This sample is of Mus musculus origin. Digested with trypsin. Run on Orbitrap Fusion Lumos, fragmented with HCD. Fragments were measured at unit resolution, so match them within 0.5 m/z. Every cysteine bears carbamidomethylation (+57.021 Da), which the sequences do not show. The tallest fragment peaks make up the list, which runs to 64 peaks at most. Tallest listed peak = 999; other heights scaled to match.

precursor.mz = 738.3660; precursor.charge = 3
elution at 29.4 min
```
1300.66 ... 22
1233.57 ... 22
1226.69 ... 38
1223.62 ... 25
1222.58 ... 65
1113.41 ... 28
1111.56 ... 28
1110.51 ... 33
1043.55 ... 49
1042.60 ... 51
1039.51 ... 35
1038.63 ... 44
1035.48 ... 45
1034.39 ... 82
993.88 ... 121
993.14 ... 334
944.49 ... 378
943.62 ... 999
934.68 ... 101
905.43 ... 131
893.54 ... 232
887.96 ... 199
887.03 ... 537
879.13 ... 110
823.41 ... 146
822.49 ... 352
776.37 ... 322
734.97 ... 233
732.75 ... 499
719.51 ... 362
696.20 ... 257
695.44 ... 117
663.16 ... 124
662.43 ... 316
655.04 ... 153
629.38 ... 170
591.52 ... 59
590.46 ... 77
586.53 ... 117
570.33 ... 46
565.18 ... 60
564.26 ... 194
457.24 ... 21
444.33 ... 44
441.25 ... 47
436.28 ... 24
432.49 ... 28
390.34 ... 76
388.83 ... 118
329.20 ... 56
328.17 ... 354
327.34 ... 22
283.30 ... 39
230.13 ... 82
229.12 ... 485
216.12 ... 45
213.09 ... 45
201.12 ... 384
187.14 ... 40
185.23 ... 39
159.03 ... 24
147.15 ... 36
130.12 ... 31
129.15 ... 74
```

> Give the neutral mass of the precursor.
By the relation M = (m/z − 1.00728) × 3, M is 2212.076 Da.

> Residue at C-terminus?
Lysine (K)

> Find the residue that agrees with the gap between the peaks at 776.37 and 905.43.
Between the peaks lies a gap of 129.06, matching glutamate (E), for which the residue mass is 129.04.

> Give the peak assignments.
y1-H2O 129.15; y1 147.15; a2 201.12; b2 229.12; b3 328.17; y7^2 388.83; b4 441.25; b8^2 457.24; y5 564.26; y5 isotope 565.18; b5 570.33; y10^2 586.53; b10^2 590.46; a6 or y16^3 629.38; b11^2 655.04; y17^3 662.43; b12^2 719.51; y7 776.37; y14^2 822.49; y15^2 887.03; y8 905.43; y16-H2O^2 934.68; y16^2 943.62; y17^2 993.14; y9 1034.39; y9 isotope 1035.48; b9 1042.60; y11 1300.66

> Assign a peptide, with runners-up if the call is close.
DLVLESKQEHEEPDGGFRK - very high

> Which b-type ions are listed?
b2, b3, b4, b5, b8, b9, b10, b11 and b12.

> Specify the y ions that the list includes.
y1, y5, y7, y8, y9, y10, y11, y14, y15, y16 and y17.

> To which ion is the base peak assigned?
m/z 943.62 is y16^2: the last 16 residues (LESKQEHEEPDGGFRK), charge 2+.

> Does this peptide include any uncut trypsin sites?
Uncut after K7 and R18; total 2.